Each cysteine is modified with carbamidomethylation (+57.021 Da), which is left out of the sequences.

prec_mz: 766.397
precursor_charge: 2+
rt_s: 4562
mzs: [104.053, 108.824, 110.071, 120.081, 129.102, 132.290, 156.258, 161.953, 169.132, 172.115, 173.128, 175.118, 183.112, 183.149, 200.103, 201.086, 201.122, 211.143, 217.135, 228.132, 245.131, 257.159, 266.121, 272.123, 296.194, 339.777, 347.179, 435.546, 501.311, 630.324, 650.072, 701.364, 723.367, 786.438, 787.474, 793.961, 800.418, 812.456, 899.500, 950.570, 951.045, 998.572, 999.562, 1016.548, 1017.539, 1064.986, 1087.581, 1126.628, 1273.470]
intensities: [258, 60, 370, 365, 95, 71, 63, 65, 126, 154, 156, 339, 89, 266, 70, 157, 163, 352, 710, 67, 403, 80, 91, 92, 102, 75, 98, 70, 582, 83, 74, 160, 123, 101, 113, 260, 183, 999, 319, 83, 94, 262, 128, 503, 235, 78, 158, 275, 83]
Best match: MLAEAGFPVDNLVR
Assignment confidence: highly likely
Modified residues: none; Matched intensity: 48%; Bonds covered: 6 of 13; From protein: Pseudouridine synthase (SCO1768, Q9S232); Residues: 325-338; Precursor neutral mass: 1530.779 Da; Residues whose order the peaks leave open: M1-L2, A3-E4, G6-F7, P8-D10, N11-V13
Marked peaks: 175.118 [y1]; 501.311 [y4]; 812.456 [y7]; 1016.548 [y9]; 1087.581 [y10]; 245.131 [b2]; 257.159 [y2-NH3]; 217.135 [a2]; 201.086 [AE internal]; 228.132 [NL internal]; 272.123 [AEA internal]; 104.053 [Imm-M]; 120.081 [Imm-F]

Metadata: This sample is of Streptomyces coelicolor A3(2) origin. Sample conditions: strain: A3(2); material: 70S ribosome fraction; genotype: wblC deletion mutant; treatment: tetracycline; dose: 0.25 µg/ml; time: 2 h. The protease used was trypsin. Instrument and fragmentation method: Q Exactive, HCD.